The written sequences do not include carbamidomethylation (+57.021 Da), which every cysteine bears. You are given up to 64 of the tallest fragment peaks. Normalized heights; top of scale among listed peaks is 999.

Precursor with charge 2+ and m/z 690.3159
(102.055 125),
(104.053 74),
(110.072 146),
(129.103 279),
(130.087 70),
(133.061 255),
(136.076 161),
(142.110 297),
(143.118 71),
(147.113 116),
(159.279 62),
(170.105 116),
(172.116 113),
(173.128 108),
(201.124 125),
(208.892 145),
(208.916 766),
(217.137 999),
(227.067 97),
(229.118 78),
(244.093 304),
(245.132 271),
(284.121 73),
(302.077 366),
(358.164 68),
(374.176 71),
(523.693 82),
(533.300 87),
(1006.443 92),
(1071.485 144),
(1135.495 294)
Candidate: MIEYM[Oxidation]YTDGLK (0.90)
Modifications: oxidation on M5 | Elemental formula: C61H94N12O20S2 | Theoretical neutral mass: 1378.6149 Da | Explained intensity: 44% | Bonds covered: 4 of 10 | Observed mass: 1378.617 Da | Order not fixed by the main ion series: M1-I2, Y4-Y6, T7-L10
Peak identities:
217.137,a(2)
1135.495,y(9)
129.103,y(1)-H2O
245.132,b(2)
136.076,imm Y
102.055,imm E
147.113,y(1)
1006.443,y(8)
533.300,y(5)
104.053,imm M
374.176,b(3)
130.087,y(1)-NH3

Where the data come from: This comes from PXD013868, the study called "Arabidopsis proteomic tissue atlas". In terms of species, the sample is from Arabidopsis thaliana. The protease here was trypsin. The measurements used Q Exactive HF as the mass spectrometer and HCD for fragmentation.